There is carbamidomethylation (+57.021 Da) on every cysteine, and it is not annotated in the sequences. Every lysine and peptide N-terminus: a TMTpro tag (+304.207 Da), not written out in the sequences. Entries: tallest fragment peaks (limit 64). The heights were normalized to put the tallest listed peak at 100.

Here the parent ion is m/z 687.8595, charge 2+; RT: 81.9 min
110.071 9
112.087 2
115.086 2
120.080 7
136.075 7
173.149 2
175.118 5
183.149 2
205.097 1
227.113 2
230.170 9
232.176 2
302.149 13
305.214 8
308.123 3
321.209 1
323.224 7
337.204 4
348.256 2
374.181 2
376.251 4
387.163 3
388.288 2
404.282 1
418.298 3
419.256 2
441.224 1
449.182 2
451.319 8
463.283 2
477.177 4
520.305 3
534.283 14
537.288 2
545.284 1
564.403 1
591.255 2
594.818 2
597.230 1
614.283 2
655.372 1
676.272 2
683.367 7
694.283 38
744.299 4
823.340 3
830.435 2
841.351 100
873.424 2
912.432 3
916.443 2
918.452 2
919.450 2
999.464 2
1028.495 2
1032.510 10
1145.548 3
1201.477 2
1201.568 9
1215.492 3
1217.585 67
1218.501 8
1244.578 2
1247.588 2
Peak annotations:
ion	m/z
y1 +W	205.097
y2 +P	302.149
y4 +SR	545.284
y7 +GYF	912.432
y8 +S	999.464
b1 +A	376.251
b2 +S	463.283
b3 +G	520.305
b4 +Y	683.367
b5 +F	830.435
b7++ +SR	537.288
y3-NH3	441.224
a1	348.256
a4	655.372
R-NH3 immonium	112.087
F immonium	120.080
Y immonium	136.075
cleaved tag	305.214
Best candidate: ASGYFSRPW (confidence 85%)
Error: -0.6 ppm
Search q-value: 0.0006
Protein: Serine hydrolase RBBP9 (Rbbp9, O88851)
Organism: Mus musculus
Precursor neutral mass: 1373.704 Da

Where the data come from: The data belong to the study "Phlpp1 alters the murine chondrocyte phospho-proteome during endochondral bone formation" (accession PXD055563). The biological material was derived from Mus musculus. Sample conditions: material: chondrocytes; extract: total protein (unenriched); fraction: 12. Peptides were generated by digestion with trypsin. Spectra from Orbitrap Fusion Lumos.